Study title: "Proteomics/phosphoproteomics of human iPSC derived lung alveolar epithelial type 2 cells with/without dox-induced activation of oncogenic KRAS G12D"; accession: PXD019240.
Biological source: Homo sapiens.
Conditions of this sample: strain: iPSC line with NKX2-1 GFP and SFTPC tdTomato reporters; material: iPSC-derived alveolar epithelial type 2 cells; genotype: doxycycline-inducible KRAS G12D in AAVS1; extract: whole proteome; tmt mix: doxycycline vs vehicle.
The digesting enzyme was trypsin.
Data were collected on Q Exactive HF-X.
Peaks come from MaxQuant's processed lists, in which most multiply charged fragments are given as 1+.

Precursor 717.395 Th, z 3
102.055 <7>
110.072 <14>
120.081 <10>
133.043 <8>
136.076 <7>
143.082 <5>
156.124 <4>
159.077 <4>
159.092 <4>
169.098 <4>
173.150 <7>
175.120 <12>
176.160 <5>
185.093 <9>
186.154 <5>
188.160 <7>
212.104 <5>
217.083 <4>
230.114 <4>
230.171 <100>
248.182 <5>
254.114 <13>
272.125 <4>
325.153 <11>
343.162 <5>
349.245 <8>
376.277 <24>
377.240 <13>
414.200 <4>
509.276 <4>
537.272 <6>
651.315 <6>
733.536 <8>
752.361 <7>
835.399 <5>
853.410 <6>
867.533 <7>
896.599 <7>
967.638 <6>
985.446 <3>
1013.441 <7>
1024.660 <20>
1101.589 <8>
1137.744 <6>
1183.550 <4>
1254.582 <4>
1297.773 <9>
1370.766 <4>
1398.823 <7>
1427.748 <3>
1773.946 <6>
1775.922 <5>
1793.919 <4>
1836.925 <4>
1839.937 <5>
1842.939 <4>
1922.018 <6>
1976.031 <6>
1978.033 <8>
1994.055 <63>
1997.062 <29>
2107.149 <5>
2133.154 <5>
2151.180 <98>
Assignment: [+229.1629]-FC[+57.0215]NTTC[+57.0215]LGAYK[+229.1629]K[+229.1629]
Chance of being right: 99%
Close rivals: none
Modified residues: a TMT 6/10/11-plex tag on the N-terminus, carbamidomethylation on C2, carbamidomethylation on C6, a TMT 6/10/11-plex tag on K11 and a TMT 6/10/11-plex tag on K12
Chemical formula: C87[13C]12H159N20[15N]3O25S2
Intensity explained: 42%
Cleavages seen: 11 of 11
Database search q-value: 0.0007
Protein's organism: Homo sapiens
Observed mass: 2149.163 Da
Order not fixed by the main ion series: none
What each peak is: immonium F (120.081), immonium C(cam) (133.043), immonium Y (136.076), intact tag (230.171), a1 (349.245), y1 (376.277), b1 (377.240), a2 (509.276), b2 (537.272), b3 (651.315), y2 (733.536), b4 (752.361), b5-H2O (835.399), b5 (853.410), y3 (896.599), y4 (967.638), a6 (985.446), b6 (1013.441), y5 (1024.660), y6 (1137.744), b8 (1183.550), b9 (1254.582), y7 (1297.773), y8 (1398.823), y11 (1773.946)